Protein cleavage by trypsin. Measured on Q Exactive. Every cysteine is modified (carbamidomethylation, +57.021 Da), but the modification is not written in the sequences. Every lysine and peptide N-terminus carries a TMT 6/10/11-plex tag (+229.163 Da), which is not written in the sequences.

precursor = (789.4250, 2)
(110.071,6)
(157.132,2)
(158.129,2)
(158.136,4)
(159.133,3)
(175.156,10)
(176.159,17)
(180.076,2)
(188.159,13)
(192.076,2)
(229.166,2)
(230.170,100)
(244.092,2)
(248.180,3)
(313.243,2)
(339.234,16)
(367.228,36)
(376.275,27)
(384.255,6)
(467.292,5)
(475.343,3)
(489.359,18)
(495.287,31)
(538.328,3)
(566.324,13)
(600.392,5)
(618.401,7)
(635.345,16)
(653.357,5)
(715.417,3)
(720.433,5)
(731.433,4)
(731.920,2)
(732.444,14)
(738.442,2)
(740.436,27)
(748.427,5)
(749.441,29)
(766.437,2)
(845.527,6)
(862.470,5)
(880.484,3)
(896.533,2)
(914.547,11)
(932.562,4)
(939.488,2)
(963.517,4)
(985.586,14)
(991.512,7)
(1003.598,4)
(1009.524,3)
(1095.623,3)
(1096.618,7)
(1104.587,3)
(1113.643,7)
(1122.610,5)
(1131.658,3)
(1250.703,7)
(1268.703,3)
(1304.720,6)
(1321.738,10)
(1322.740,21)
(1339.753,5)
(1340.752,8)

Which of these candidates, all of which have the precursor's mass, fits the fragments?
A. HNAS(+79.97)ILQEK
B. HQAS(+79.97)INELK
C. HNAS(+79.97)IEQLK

B fits best. The b and y ions that match come to 2 for A, 8 for B and 3 for C.

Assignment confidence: 99%
Interpreted peaks:
110.071 immonium H
230.170 tag ion
244.092 int(NE)
339.234 a1
367.228 b1
376.275 y1
467.292 a2
489.359 y2
495.287 b2
538.328 a3
566.324 b3
600.392 y3-18
618.401 y3
635.345 b4-98
715.417 y4-17
732.444 y4
740.436 p-98^2
748.427 b5-98
845.527 y5
862.470 b6-98
914.547 y6-98
985.586 y7-98
991.512 b7-98
1104.587 b8-98
1113.643 y8-98